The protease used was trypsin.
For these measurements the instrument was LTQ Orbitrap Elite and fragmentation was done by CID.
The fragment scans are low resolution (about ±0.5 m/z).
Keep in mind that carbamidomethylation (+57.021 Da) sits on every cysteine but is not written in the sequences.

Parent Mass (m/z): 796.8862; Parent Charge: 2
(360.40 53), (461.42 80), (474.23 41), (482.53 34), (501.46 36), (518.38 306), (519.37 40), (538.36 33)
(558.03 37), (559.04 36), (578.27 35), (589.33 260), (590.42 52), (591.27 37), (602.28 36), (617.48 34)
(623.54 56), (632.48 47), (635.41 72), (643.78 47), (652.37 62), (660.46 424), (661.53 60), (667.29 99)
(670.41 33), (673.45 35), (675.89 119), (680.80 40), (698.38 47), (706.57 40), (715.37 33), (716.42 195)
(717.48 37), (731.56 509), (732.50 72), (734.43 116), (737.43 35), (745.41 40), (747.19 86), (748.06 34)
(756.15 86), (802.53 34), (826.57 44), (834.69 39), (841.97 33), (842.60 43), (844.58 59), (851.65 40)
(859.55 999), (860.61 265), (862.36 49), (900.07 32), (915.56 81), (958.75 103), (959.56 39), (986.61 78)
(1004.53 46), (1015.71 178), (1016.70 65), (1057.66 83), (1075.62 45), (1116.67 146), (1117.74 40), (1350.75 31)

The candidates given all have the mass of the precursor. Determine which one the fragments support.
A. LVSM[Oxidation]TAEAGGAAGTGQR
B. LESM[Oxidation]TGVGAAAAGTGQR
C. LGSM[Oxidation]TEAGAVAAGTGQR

Option B, LESM[Oxidation]TGVGAAAAGTGQR. The b and y ion matches total 9 for A, 21 for B and 11 for C.

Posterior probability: 99%
Assignments: 360.40 -> y3, 461.42 -> y4, 518.38 -> y5, 519.37 -> y5 M+1, 578.27 -> b5, 589.33 -> y6, 590.42 -> y6 M+1, 632.48 -> y14 2+, 635.41 -> b6, 660.46 -> y7, 661.53 -> y7 M+1, 675.89 -> y15 2+, 716.42 -> b7-H2O, 717.48 -> b7-H2O M+1, 731.56 -> y8, 732.50 -> y8 M+1, 734.43 -> b7, 802.53 -> y9, 842.60 -> y10-NH3, 844.58 -> b9-H2O, 859.55 -> y10, 860.61 -> y10 M+1, 915.56 -> b10-H2O, 958.75 -> y11, 959.56 -> y11 M+1, 986.61 -> b11-H2O, 1004.53 -> b11, 1015.71 -> y12, 1016.70 -> y12 M+1, 1057.66 -> b12-H2O, 1075.62 -> b12, 1116.67 -> y13, 1117.74 -> y13 M+1, 1350.75 -> y15